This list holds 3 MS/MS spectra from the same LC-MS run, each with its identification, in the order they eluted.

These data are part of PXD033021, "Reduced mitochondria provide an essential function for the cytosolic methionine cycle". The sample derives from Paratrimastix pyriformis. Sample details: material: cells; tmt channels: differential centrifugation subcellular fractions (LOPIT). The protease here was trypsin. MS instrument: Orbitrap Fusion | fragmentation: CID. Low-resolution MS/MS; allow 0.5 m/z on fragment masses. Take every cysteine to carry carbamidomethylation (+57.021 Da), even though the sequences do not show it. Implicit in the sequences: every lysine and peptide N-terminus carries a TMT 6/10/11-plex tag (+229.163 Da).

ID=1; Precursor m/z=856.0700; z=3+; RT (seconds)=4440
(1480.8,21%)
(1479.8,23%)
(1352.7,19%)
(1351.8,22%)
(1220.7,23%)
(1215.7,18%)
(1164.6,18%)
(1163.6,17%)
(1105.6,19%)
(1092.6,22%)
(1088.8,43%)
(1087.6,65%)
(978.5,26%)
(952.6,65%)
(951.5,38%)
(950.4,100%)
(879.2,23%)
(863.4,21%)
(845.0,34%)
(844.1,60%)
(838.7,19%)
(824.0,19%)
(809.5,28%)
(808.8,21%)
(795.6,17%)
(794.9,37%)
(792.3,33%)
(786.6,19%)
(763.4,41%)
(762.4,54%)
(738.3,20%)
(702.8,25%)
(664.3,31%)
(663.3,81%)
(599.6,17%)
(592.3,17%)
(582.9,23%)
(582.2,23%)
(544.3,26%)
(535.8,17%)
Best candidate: QAYAVSENAGMQHSAESWGTGR (0.99)
Formula: C105[13C]4H165N32[15N]O37S; Error: +0.5 ppm; Explained intensity: 68%; From protein: 60S ribosomal protein L4-B (PAPYR_3199, A0ABQ8UQ40); Taxon: Paratrimastix pyriformis
Peak assignments:
y(9): 950.4
y(6): 663.3
y(18)²⁺ or b(16)²⁺: 952.6
y(10): 1087.6
b(5): 762.4
y(9) isotope: 951.5
y(15)²⁺: 794.9
y(7): 792.3
y(6) isotope: 664.3
y(10)²⁺: 544.3
b(7): 978.5
y(13)²⁺: 702.8
b(15)-H2O²⁺: 879.2
b(12): 1479.8
b(10): 1220.7
b(8): 1092.6
b(11): 1351.8
y(8): 863.4
b(12) isotope: 1480.8
b(13)²⁺: 808.8
y(14)²⁺: 738.3
b(11) isotope: 1352.7
y(11): 1215.7
b(3): 592.3
b(9): 1163.6

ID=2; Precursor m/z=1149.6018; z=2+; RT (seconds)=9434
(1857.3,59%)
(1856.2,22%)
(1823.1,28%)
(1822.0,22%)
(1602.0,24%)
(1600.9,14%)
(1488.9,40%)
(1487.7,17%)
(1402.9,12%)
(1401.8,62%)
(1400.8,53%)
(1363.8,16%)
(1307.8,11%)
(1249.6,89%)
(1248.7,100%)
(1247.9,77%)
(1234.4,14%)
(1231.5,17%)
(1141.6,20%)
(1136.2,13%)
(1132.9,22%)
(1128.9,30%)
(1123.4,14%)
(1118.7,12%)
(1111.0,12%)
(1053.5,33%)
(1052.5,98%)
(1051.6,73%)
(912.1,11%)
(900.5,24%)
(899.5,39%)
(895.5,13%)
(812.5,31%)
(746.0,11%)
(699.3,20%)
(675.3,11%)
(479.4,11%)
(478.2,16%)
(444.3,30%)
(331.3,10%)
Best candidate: TFPFTLDPFQEASVNSIR (0.90)
Formula: C103[13C]4H161N24[15N]O31; Error: -0.2 ppm; Explained intensity: 15%; From protein: ATP-dependent RNA helicase DOB1 (PAPYR_3393, A0ABQ8UMG4); Taxon: Paratrimastix pyriformis
Peak assignments:
y(11): 1247.9
b(7): 1051.6
b(2): 478.2
y(6): 675.3
b(1): 331.3

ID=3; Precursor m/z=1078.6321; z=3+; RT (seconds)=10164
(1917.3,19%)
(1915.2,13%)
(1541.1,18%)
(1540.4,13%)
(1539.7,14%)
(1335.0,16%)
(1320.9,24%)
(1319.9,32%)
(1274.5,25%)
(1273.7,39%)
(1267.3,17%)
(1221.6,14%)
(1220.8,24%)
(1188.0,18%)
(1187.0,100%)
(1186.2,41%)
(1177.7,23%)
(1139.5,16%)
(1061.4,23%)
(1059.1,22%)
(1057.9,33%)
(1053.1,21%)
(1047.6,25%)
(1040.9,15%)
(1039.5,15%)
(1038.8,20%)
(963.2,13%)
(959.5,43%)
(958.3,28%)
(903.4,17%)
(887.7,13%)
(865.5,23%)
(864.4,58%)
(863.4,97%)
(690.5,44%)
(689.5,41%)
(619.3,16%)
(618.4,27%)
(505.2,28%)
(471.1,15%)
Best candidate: FGALAPTAVYVPLEEILKPENFK (0.90)
Formula: C146[13C]12H248N29[15N]3O39; Error: +0.8 ppm; Explained intensity: 49%; From protein: Delta-1-pyrroline-5-carboxylate dehydrogenase 12A1 (PAPYR_7217, A0ABQ8UDH5); Taxon: Paratrimastix pyriformis
Peak assignments:
y(5): 863.4
y(5) isotope: 864.4
b(5): 689.5
b(18)²⁺: 1186.2
y(18)²⁺: 1273.7
b(9): 1057.9
b(11): 1319.9
y(12)²⁺: 958.3
b(3): 505.2
b(4): 618.4
y(6) or b(10): 1220.8
b(11) isotope: 1320.9
b(18)-H2O²⁺ or b(18)-NH3²⁺: 1177.7
b(9)-H2O: 1039.5
y(12): 1915.2
b(7): 887.7